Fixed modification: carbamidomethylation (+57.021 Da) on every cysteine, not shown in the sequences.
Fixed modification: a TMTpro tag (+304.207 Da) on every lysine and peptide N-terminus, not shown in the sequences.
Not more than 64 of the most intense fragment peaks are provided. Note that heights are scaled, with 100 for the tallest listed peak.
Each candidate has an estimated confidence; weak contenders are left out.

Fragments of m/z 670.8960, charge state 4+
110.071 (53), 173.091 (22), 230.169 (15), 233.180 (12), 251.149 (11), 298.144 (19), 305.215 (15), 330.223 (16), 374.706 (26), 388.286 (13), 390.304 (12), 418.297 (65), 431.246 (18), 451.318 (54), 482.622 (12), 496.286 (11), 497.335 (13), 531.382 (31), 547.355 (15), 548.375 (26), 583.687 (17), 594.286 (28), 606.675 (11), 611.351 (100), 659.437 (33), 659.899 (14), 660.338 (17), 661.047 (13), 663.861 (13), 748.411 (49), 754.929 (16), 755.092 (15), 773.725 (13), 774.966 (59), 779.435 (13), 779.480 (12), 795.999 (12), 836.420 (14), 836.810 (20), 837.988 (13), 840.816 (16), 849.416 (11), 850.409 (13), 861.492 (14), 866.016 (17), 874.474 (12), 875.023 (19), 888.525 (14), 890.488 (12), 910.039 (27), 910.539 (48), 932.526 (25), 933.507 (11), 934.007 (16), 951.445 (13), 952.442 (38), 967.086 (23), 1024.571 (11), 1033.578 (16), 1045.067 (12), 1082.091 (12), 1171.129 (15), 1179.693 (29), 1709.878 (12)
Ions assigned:
451.318 → y_1 +K
611.351 → y_2 +C
748.411 → y_3 +H
374.706 → y_3++
861.492 → y_4 +L
431.246 → y_4++
932.526 → y_5 +A
1033.578 → y_6 +T
755.092 → y_14+++
418.297 → b_1 +I
531.382 → b_2 +L
659.437 → b_3 +Q
774.966 → b_8++
875.023 → b_10++ +VT
910.539 → b_11++ +A
967.086 → b_12++ +L
866.016 → b_10-H2O++
390.304 → a_1
173.091 → TA internal
251.149 → LH internal
547.355 → NK internal
110.071 → immonium H
305.215 → intact tag
Sequence: ILQINKDDVTALHCK (0.99)
Calculated monoisotopic mass: 2679.5563 Da
Error: -0.5 ppm
Backbone bonds with an ion: 10 of 14
Protein match: Signal recognition particle subunit SRP72 (SRP72, O76094)
Residues: 37-51
Organism: Homo sapiens
Observed mass: 2679.555 Da
Residues whose order the peaks leave open: I4-D8

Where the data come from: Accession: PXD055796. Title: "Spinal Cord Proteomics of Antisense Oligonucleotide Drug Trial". The sample comes from Homo sapiens. Sample conditions: run type: fraction series; material: spinal cord tissue; extract: high-pH reversed-phase peptide fraction; fraction: 28. The digest was prepared with trypsin. Which instrument and fragmentation? Orbitrap Astral and HCD.